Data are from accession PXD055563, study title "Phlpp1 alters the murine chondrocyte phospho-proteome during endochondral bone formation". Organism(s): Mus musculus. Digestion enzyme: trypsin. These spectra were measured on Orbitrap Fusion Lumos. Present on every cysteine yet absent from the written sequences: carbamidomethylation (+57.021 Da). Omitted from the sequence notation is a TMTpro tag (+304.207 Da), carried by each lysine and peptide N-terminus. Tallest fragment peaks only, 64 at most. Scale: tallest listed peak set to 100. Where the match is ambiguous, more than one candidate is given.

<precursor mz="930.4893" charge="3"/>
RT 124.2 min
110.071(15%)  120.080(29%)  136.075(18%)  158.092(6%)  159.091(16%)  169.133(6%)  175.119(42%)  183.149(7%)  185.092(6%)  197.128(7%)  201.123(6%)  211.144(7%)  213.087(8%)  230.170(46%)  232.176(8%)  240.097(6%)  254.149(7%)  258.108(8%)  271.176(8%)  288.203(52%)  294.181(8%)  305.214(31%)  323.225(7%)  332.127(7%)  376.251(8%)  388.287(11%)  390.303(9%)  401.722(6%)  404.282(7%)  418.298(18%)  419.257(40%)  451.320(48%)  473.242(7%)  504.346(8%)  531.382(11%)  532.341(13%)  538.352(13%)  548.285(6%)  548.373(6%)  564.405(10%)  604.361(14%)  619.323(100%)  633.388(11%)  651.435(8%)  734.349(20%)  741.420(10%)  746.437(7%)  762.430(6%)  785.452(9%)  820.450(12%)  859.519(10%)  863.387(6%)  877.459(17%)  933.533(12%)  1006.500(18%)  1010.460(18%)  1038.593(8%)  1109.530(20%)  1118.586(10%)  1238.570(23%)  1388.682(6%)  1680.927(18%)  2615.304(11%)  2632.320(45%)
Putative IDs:
1. NITEDELKEVFEDAMEIR	firm, 99%
Modifications: only the fixed ones
Molecular formula: C109[13C]14H199N25[15N]4O41S
Calculated monoisotopic mass: 2788.4450 Da
Mass error: +0.4 ppm
Share of listed intensity explained: 50%
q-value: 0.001
Source protein: Nucleolin (Ncl, P09405)
Location: 405-422
Protein's organism: Mus musculus
Precursor neutral mass: 2788.446 Da
Specificity: one end was not made by the enzyme
Residues whose order the peaks leave open: L7-K8, M15-E16
Identified fragments: 619.323 = y5, 288.203 = y2, 175.119 = y1, 419.257 = b1, 305.214 = tag ion, 120.080 = imm F, 1238.570 = y10, 1109.530 = y9, 734.349 = y6, 1010.460 = y8, 1680.927 = b9, 1006.500 = b6, 877.459 = b5, 532.341 = b2, 633.388 = b3, 271.176 = y2-17, 504.346 = a2, 332.127 = AME internal, 762.430 = b4, 548.285 = y4, 158.092 = y1-17, 863.387 = y7